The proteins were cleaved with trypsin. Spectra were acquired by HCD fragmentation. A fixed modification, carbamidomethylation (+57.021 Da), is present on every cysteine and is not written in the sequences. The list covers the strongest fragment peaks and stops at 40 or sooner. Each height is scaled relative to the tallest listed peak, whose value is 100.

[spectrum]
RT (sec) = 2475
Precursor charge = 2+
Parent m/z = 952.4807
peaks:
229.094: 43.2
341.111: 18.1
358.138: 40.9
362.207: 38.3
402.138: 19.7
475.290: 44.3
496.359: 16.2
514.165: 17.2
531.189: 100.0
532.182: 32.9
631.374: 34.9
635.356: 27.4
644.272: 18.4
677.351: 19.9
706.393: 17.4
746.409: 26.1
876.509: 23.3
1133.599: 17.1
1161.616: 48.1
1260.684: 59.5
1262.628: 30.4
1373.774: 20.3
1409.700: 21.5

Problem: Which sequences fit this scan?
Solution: [Acetyl]-MNNEIVNSTIDGVLNTK
Confidence in the match: 0.99
Alternatives: nothing close

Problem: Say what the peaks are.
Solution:
531.19,b4
1260.68,y12
1161.62,y11
475.29,y4
229.09,NN internal
358.14,NNE internal
362.21,y3
631.37,y6
746.41,y7
1373.77,y13
644.27,b5
514.17,b4-NH3

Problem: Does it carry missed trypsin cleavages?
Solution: None present.